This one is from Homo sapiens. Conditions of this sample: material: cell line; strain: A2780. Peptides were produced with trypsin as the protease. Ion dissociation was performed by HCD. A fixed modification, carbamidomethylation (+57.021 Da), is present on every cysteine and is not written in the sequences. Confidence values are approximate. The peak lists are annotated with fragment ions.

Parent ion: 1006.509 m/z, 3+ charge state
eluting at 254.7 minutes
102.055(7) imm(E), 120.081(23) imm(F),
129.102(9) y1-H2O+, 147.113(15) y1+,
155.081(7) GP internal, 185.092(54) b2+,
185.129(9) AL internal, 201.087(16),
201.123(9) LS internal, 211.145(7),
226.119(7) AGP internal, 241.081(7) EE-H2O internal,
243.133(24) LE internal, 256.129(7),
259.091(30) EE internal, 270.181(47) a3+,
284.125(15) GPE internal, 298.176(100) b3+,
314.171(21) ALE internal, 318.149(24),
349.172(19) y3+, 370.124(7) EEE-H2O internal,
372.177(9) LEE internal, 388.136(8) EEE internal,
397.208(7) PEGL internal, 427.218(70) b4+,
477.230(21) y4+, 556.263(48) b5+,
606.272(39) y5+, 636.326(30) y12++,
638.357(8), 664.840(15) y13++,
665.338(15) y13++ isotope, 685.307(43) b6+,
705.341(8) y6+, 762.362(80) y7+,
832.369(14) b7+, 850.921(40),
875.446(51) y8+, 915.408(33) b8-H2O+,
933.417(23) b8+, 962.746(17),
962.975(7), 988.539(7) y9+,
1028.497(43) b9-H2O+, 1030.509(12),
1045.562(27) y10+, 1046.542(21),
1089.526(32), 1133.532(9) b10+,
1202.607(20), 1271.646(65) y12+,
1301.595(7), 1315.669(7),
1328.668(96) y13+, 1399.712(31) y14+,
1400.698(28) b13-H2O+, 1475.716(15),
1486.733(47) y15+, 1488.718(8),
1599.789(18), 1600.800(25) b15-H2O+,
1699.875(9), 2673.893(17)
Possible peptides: {"[+42.0106]-AALEEEFTLSSVVLSAGPEGLLGVEQSDK": "confident, 99%"}
Modified residues: acetylation on the N-terminus
Chemical formula: C132H213N31O49
Cleavages seen: 21 of 28
From protein: Nucleolar protein 11 (NOL11, Q9H8H0)
Residues: 2-30
Taxon: Homo sapiens
Measured neutral mass: 3016.505 Da